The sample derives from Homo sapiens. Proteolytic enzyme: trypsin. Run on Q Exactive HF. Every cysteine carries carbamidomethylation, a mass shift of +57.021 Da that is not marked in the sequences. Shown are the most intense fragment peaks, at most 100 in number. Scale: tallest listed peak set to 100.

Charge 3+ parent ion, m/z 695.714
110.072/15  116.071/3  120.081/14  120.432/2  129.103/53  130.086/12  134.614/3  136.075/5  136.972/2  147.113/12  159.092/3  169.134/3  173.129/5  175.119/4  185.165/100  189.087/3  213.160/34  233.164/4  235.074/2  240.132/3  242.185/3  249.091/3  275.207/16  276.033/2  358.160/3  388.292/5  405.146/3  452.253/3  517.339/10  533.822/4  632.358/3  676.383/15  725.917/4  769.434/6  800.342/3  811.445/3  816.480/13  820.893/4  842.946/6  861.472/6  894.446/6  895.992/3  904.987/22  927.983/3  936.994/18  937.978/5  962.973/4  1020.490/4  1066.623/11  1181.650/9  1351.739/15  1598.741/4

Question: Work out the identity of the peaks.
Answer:
147.113	y1 +K
275.207	y2 +K
388.292	y3 +I
517.339	y4 +E
632.358	y5 +D
816.480	y7 +AL
1066.623	y9 +HL
533.822	y9++
1181.650	y10 +D
676.383	y12++ +GI
725.917	y13++ +V
769.434	y14++ +S
842.946	y15++ +M(ox)
936.994	y17++ +ST
213.160	b2 +VI
129.103	y1-H2O
130.086	y1-NH3
904.987	y17-CH4SO++
927.983	y17-H2O++
185.165	a2
189.087	int. ST
235.074	int. M(ox)S
242.185	int. IK
249.091	int. TM(ox)
358.160	int. LDE
110.072	Imm-H

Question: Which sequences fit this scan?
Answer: VISTM(ox)SVGIDHLALDEIKK
Conf.: almost certain

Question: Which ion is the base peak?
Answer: m/z 185.165: a2, the first 2 residues (VI), charge 1+, minus CO.

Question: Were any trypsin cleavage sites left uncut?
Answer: Missed after K18; count 1.